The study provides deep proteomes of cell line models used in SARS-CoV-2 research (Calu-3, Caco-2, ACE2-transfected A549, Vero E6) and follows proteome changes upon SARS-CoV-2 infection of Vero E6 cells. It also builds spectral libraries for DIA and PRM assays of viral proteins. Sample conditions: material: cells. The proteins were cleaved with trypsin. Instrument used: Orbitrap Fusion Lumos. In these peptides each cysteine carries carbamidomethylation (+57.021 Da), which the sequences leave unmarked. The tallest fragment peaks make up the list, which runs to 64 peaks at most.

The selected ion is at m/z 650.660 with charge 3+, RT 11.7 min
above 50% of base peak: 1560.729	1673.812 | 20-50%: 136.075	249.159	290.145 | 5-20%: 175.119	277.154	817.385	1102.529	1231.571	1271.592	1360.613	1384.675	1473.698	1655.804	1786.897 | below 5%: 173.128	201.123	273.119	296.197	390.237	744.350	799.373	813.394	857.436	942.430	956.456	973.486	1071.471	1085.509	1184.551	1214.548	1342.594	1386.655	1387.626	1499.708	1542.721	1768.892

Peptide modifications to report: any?
No reportable modification.

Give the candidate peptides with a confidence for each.
YLLSLEEERPALMDDR
Estimated confidence: 0.99
Not ruled out: n/a

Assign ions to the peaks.
1673.812 y14; 1560.729 y13; 249.159 a2; 136.075 Imm-Y; 290.145 y2; 277.154 b2; 1786.897 y15; 1473.698 y12; 1360.613 y11; 175.119 y1; 817.385 y7; 1655.804 y14-H2O; 1231.571 y10; 1102.529 y9; 973.486 y8; 1542.721 y13-H2O; 173.128 int LS-CO; 201.123 int LS; 1342.594 y11-H2O; 1214.548 y10-NH3; 956.456 y8-NH3; 1768.892 y15-H2O; 390.237 b3; 1085.509 y9-NH3; 273.119 y2-NH3; 799.373 y7-H2O

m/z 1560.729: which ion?
The peak at m/z 1560.729 is assigned to y13, which represents the last 13 residues (SLEEERPALMDDR), charge 1+.

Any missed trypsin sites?
None present.

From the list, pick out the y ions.
y1, y2, y7, y8, y9, y10, y11, y12, y13, y14 and y15.